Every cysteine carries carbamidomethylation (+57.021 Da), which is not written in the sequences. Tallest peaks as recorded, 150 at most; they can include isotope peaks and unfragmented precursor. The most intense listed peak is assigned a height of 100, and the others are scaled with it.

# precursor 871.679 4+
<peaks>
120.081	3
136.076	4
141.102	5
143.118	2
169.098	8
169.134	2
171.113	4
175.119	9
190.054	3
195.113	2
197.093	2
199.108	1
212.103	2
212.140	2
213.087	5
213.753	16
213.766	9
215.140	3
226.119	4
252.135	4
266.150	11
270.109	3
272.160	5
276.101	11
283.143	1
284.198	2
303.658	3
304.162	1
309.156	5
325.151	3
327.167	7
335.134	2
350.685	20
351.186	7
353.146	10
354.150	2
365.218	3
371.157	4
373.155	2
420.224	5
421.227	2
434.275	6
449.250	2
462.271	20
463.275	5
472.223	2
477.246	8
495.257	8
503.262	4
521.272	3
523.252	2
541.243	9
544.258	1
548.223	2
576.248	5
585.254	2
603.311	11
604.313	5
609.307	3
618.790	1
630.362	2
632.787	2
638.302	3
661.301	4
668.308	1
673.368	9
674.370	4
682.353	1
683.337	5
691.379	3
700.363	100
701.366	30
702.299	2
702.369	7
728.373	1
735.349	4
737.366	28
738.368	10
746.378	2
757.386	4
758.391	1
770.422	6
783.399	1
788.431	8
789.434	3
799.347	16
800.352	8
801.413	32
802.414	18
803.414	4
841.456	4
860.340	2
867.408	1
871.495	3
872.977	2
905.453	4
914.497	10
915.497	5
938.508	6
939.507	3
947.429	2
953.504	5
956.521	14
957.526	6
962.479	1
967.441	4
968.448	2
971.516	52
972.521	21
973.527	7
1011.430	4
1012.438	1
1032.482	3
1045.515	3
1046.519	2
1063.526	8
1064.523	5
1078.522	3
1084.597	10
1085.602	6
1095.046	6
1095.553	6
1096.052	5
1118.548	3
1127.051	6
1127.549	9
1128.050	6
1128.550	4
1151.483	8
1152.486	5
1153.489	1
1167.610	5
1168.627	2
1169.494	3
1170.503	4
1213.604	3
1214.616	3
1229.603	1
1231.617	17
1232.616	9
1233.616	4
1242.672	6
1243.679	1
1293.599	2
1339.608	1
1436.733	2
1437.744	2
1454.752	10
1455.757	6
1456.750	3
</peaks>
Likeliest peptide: GAM[+15.9949]PPAPVPAGTPAPPGPATMM[+15.9949]PDGTLGLTPPTTER (prob. 0.50) or GAM[+15.9949]PPAPVPAGTPAPPGPATM[+15.9949]MPDGTLGLTPPTTER (prob. 0.45)
Source protein: Non-POU domain-containing octamer-binding protein (NONO, Q15233)
Residues: 399-434
Observed mass: 3482.687 Da
Assigned peaks, assuming the first:
175.119	y1
603.311	y5
700.363	y6
350.685	y6(2+)
801.413	y7
914.497	y8
971.516	y9
1084.597	y10
1242.672	y12
1454.752	y14
1078.522	y21(2+)
1127.051	y22(2+)
276.101	b3
373.155	b4
541.243	b6
638.302	b7
737.366	b8
905.453	b10
962.479	b11
1063.526	b12
1231.617	b14
682.353	y6-H2O
683.337	y6-NH3
783.399	y7-H2O
953.504	y9-H2O
1168.627	y11-NH3
1436.733	y14-H2O
1046.519	y21-CH4SO(2+)
1095.046	y22-CH4SO(2+)
212.103	b3-CH4SO
309.156	b4-CH4SO
477.246	b6-CH4SO
673.368	b8-CH4SO
770.422	b9-CH4SO
841.456	b10-CH4SO
1045.515	b12-H2O
1213.604	b14-H2O
141.102	internal-PA-CO
143.118	internal-LG-CO
169.098	internal-PA
171.113	internal-LG
195.113	internal-PP
199.108	internal-TP
213.087	internal-PD
215.140	internal-TL
226.119	internal-PAG
252.135	internal-PPG
266.150	internal-PPA
270.109	internal-PDG
272.160	internal-GTL
284.198	internal-LGL
327.167	internal-PAGT
365.218	internal-PAPV
371.157	internal-PDGT
420.224	internal-PAPPG
462.271	internal-PPAPV
495.257	internal-PAGTPA
521.272	internal-PPGPAT
548.223	internal-PATMM[+15.9949]
351.186	y6(2+) 13C
421.227	internal-PAPPG 13C
463.275	internal-PPAPV 13C
604.313	y5 13C
674.370	b8-CH4SO 13C
701.366	y6 13C
702.369	y6 13C2
738.368	b8 13C
802.414	y7 13C
803.414	y7 13C2
915.497	y8 13C
972.521	y9 13C
973.527	y9 13C2
1064.523	b12 13C
1085.602	y10 13C
1095.553	y22-CH4SO(2+) 13C
1096.052	y22-CH4SO(2+) 13C2
1127.549	y22(2+) 13C
1128.050	y22(2+) 13C2
1128.550	y22(2+) 13C3
1214.616	b14-H2O 13C
1232.616	b14 13C
1233.616	b14 13C2
1243.679	y12 13C
1437.744	y14-H2O 13C
1455.757	y14 13C
1456.750	y14 13C2

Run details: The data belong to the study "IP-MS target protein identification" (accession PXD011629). Sample conditions: material: SDS-PAGE gel band of immunoprecipitate; treatment: immunoprecipitation with monoclonal antibody; extract: antibody pull-down, in-gel digest. enzyme=trypsin. Dissociation method: HCD.